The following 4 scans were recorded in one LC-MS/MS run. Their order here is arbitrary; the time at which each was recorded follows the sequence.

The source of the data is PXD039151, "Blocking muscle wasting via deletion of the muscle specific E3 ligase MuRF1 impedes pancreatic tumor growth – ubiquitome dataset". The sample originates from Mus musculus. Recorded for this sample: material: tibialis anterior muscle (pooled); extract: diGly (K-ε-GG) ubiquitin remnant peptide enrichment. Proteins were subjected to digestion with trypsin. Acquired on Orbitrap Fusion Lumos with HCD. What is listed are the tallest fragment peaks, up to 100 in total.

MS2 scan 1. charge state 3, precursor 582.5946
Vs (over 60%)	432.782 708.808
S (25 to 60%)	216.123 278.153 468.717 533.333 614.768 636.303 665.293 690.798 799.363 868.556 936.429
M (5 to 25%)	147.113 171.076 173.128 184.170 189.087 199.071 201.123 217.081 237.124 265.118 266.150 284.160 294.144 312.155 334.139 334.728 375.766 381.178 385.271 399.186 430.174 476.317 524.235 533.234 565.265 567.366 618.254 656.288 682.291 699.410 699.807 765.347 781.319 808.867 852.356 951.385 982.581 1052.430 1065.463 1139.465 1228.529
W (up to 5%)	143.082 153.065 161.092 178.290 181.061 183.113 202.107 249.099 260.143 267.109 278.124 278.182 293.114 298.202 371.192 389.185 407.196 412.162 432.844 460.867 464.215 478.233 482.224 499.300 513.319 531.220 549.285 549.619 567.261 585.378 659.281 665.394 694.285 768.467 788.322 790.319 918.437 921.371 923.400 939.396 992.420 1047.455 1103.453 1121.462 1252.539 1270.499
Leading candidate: ESLSTYEHYASAEMK
ID confidence: 99%
Fragment assignments: 147.113 y1; 173.128 int. SL-CO; 183.113 int. SL-H2O; 189.087 a2; 199.071 b2-H2O; 201.123 int. SL; 217.081 b2; 237.124 int. TY-CO; 249.099 int. EH-H2O; 260.143 y2-H2O; 265.118 int. TY; 267.109 int. EH; 278.153 y2; 293.114 int. YE; 312.155 b3-H2O; 389.185 y3-H2O; 399.186 b4-H2O; 407.196 y3; 412.162 int. YEH-H2O; 430.174 int. YEH; 468.717 y8++; 478.233 y4; 524.235 y9-H2O++; 531.220 int. TYEH; 533.234 y9++; 565.265 y5; 614.768 y10++; 636.303 y6; 656.288 y11-H2O++; 665.293 y11++; 699.807 y12-H2O++; 708.808 y12++; 765.347 y13++; 799.363 y7; 808.867 y14++; 936.429 y8; 1047.455 y9-H2O; 1065.463 y9; 1228.529 y10
Recorded at 45.8 min

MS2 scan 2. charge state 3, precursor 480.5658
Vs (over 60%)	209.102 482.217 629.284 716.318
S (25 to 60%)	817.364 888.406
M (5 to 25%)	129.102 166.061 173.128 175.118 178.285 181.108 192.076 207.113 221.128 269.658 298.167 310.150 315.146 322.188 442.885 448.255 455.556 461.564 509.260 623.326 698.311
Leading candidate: AHTK[+114.0429]ATSFC[+57.0215]FR
ID confidence: 99%
Fragment assignments: 175.118 y1; 181.108 a2; 209.102 b2; 310.150 b3; 315.146 y4++; 322.188 y2; 482.217 y3; 623.326 b5; 629.284 y4; 698.311 y5-H2O; 716.318 y5; 817.364 y6; 888.406 y7
Recorded at 35.1 min

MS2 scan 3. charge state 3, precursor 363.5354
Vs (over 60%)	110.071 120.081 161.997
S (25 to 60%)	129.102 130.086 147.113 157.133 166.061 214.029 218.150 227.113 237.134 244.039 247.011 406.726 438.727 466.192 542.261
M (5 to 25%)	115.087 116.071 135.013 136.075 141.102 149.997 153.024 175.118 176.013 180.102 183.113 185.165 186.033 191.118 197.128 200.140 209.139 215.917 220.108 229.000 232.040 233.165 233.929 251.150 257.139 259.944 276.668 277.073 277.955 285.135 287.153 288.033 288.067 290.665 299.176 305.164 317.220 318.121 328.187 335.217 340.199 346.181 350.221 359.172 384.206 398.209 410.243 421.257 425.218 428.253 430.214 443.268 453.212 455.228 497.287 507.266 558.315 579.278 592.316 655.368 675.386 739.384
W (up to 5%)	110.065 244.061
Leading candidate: LVHFM[+15.9949]QVAK
ID confidence: 99%
Fragment assignments: 110.071 imm H; 120.081 imm F; 129.102 y1-H2O; 130.086 y1-NH3; 147.113 y1; 185.165 a2; 200.140 y2-H2O; 218.150 y2; 317.220 y3; 350.221 b3; 384.206 int. VHF; 406.726 y7-CH4SO++; 428.253 y4-NH3; 430.214 y7-NH3++; 438.727 y7++; 497.287 b4; 592.316 y5; 675.386 y6-CH4SO; 739.384 y6
Recorded at 37.3 min

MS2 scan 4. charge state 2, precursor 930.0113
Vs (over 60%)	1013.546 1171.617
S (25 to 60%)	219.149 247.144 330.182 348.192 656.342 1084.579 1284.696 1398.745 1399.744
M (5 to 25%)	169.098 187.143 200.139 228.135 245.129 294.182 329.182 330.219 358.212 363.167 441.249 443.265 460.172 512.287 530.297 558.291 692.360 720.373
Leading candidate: VFTLNLSAPFISQFFK
ID confidence: 99%
Fragment assignments: 169.098 int. AP; 200.139 int. LN-CO; 219.149 a2; 228.135 int. LN; 245.129 int. PF; 247.144 b2; 294.182 y2; 329.182 int. TLN; 330.182 b3-H2O; 348.192 b3; 358.212 int. PFI; 363.167 int. SQF; 441.249 y3; 443.265 b4-H2O; 558.291 b5-NH3; 656.342 y5; 720.373 int. PFISQF; 1013.546 y8; 1084.579 y9; 1171.617 y10; 1284.696 y11; 1398.745 y12; 1399.744 y12 13C
Recorded at 87.9 min